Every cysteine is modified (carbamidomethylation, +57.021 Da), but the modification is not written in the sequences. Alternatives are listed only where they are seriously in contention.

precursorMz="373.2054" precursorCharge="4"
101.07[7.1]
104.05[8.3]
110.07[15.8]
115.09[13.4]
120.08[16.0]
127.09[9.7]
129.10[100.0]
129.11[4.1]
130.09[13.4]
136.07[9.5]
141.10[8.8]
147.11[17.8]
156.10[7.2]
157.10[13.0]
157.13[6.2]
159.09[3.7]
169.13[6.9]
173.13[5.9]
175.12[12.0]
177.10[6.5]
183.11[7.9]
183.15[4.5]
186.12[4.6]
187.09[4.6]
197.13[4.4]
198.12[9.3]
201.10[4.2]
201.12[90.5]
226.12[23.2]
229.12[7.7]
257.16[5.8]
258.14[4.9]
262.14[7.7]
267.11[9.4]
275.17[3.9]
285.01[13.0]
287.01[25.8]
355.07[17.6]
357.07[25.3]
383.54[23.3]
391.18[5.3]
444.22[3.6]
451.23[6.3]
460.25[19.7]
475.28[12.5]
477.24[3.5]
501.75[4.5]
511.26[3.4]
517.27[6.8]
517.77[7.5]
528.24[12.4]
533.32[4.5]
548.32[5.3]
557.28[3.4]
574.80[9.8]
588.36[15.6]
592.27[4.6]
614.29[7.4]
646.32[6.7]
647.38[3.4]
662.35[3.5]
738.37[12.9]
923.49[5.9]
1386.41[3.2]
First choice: IDIPQGKPIHEDK
Probability: 0.99
Modified residues: none | Elemental formula: C66H108N18O21 | Bond coverage: 8 of 12 | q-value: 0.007 | Measured neutral mass: 1488.792 Da | Order taken from the database: I1-D2, P4-Q5, G6-K7, P8-I9
Interpreted peaks: imm. Q 101.07; imm. H 110.07; y1-H2O 129.10; y1-NH3 130.09; y1 147.11; y3-H2O²⁺ 187.09; a2 201.12; b2 229.12; y2 262.14; y10³⁺ 383.54; y3 391.18; internal PIHE 477.24; y9-H2O²⁺ 517.27; y9-NH3²⁺ 517.77; y4 528.24; y10²⁺ 574.80; internal PIHED 592.27; y6 738.37; y8 923.49

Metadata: enzyme=trypsin. MS instrument: Q Exactive | fragmentation: HCD.